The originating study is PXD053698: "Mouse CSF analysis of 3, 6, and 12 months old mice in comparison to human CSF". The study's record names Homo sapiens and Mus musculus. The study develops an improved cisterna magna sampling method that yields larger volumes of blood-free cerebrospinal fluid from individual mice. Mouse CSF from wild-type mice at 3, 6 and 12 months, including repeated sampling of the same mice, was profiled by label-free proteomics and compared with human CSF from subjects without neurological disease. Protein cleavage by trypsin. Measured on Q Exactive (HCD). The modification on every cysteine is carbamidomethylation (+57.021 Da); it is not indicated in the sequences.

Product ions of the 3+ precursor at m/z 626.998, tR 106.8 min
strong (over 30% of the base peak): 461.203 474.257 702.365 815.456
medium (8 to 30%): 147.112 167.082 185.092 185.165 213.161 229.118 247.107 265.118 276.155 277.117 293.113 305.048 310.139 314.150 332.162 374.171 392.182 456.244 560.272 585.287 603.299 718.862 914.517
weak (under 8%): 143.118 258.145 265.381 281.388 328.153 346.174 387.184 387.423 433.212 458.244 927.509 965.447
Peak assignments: 147.112 y1 +K, 276.155 y2 +E, 474.257 y4 +PT, 603.299 y5 +E, 702.365 y6 +V, 815.456 y7 +I, 914.517 y8 +V, 293.113 b2 +EY, 392.182 b3 +V, 965.447 b8, 258.145 y2-H2O, 456.244 y4-H2O, 229.118 y4-NH3++, 585.287 y5-H2O, 374.171 b3-H2O, 265.118 a2, 167.082 int PS-H2O, 185.092 int PS, 185.165 int VL-CO, 213.161 int VL, 277.117 int FE, 310.139 int EPT-H2O, 314.150 int PSF-H2O, 328.153 int EPT, 332.162 int PSF, 461.203 int PSFE, 560.272 int PSFEV
Likeliest peptide: EYVLPSFEVIVEPTEK
Certainty: very strong
Other possibilities: none found
Modified residues: none
Formula: C88H135N17O28
Calculated monoisotopic mass: 1877.9662 Da
Explained intensity: 84%
Cleavages seen: 9 of 15
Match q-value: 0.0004
Protein: Complement C3 (C3, P01024)
Neutral mass: 1877.972 Da
Order not fixed by the main ion series: E1-Y2, L4-E8, P13-T14